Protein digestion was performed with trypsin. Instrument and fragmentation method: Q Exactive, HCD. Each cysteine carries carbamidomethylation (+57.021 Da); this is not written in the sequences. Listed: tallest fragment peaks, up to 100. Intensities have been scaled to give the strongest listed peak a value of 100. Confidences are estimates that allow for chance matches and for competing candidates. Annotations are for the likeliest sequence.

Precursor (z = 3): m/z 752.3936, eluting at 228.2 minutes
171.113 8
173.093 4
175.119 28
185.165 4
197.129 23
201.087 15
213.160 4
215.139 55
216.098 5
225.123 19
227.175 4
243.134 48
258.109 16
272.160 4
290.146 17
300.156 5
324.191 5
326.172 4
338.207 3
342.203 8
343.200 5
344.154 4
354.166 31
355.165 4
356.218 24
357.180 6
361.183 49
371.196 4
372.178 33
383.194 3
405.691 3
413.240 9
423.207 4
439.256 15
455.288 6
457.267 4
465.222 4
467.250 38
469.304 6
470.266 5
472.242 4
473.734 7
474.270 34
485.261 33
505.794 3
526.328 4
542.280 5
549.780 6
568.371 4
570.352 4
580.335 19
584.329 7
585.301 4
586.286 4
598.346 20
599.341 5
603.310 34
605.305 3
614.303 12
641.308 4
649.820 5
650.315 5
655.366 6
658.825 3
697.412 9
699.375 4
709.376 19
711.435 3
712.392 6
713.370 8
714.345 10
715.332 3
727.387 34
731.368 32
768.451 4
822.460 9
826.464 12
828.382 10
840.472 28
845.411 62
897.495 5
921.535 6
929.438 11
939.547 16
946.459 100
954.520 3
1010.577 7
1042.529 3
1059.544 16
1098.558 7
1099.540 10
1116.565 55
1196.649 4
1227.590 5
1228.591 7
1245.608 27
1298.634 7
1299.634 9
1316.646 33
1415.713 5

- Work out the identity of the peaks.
  175.119 -> y1 +R; 290.146 -> y2 +D; 361.183 -> y3 +A; 474.270 -> y4 +I; 603.310 -> y5 +E; 731.368 -> y6 +Q; 845.411 -> y7 +N; 423.207 -> y7 2+; 946.459 -> y8 +T; 473.734 -> y8 2+; 1059.544 -> y9 +L; 1116.565 -> y10 +G; 1245.608 -> y11 +E; 1316.646 -> y12 +A; 658.825 -> y12 2+; 1415.713 -> y13 +V; 243.134 -> b2 +EI; 372.178 -> b3 +E; 485.261 -> b4 +I; 598.346 -> b5 +I; 727.387 -> b6 +E; 840.472 -> b7 +L; 939.547 -> b8 +V; 1010.577 -> b9 +A; 1196.649 -> b11 +EG; 344.154 -> y3-NH3; 585.301 -> y5-H2O; 586.286 -> y5-NH3; 714.345 -> y6-NH3; 357.180 -> y6-H2O 2+; 828.382 -> y7-NH3; 929.438 -> y8-NH3; 465.222 -> y8-NH3 2+; 1098.558 -> y10-H2O; 1099.540 -> y10-NH3; 549.780 -> y10-H2O 2+; 1227.590 -> y11-H2O; 1228.591 -> y11-NH3; 614.303 -> y11-H2O 2+; 1298.634 -> y12-H2O; 649.820 -> y12-H2O 2+; 650.315 -> y12-NH3 2+; 225.123 -> b2-H2O; 354.166 -> b3-H2O; 467.250 -> b4-H2O; 580.335 -> b5-H2O; 709.376 -> b6-H2O; 822.460 -> b7-H2O; 921.535 -> b8-H2O; 215.139 -> a2; 457.267 -> a4; 570.352 -> a5; 171.113 -> internal-VA; 173.093 -> internal-AE-CO; 185.165 -> internal-LV-CO; 201.087 -> internal-AE; 213.160 -> internal-LV; 216.098 -> internal-TN; 227.175 -> internal-II; 258.109 -> internal-QE; 272.160 -> internal-GLT; 300.156 -> internal-VAE; 324.191 -> internal-ELV-H2O; 338.207 -> internal-IEI-H2O; 342.203 -> internal-ELV; 356.218 -> internal-IEI; 371.196 -> internal-QEI; 413.240 -> internal-ELVA; 455.288 -> internal-IELV; 469.304 -> internal-IEII; 1299.634 -> y12-H2O isotope

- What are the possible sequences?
  - EIEIIELVAEGLTNQEIADR, 0.90

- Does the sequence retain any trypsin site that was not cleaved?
  There are none.

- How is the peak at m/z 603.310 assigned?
  The signal at m/z 603.310 is annotated y5: the last 5 residues (EIADR), charge 1+.

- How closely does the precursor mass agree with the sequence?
  From the calculated m/z, 752.3970, an error of -4.6 ppm follows.